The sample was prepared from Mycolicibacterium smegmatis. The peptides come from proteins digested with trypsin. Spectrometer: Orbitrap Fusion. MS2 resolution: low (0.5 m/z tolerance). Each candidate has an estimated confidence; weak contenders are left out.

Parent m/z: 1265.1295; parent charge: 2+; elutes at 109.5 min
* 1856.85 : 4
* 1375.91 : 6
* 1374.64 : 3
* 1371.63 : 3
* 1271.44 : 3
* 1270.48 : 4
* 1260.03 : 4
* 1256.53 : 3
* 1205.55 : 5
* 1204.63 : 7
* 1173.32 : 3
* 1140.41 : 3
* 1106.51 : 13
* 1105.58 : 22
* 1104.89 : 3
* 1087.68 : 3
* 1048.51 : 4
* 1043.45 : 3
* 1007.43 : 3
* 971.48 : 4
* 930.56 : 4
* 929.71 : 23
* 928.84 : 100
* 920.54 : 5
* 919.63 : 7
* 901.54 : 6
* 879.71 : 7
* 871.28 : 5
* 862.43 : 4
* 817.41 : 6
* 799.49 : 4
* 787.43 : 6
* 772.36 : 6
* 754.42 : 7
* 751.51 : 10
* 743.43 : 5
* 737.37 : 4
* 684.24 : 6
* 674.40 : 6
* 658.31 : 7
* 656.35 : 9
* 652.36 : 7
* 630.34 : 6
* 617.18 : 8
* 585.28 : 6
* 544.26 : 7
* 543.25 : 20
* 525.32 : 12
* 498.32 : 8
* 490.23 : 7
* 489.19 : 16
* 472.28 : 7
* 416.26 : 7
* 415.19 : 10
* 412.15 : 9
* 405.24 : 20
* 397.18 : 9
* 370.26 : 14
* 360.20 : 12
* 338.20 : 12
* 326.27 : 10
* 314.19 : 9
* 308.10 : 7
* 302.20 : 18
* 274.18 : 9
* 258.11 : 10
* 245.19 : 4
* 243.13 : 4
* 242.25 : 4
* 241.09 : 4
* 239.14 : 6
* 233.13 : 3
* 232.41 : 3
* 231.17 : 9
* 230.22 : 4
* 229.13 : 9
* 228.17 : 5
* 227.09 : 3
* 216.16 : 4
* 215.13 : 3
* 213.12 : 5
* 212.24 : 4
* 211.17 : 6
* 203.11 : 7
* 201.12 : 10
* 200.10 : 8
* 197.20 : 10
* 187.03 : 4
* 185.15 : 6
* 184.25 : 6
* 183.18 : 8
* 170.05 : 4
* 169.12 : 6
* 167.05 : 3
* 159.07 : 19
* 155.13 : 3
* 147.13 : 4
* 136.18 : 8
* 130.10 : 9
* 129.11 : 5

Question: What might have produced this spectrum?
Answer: TEAMAGLPPLSSGLVGFFAYDMVR (0.98)

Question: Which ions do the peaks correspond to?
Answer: 136.18 (immonium Y); 203.11 (a2); 213.12 (b2-H2O); 231.17 (b2); 274.18 (y2 or a3); 302.20 (b3); 405.24 (y3); 415.19 (b4-H2O); 543.25 (b6-H2O); 544.26 (b6-H2O 13C); 656.35 (b7-H2O); 674.40 (b7); 737.37 (y6-NH3); 743.43 (a8); 754.42 (y6); 901.54 (y7); 928.84 (y17^2); 1048.51 (y8); 1087.68 (y9-H2O); 1105.58 (y9); 1106.51 (y9 13C); 1204.63 (y10); 1205.55 (y10 13C); 1374.64 (y12)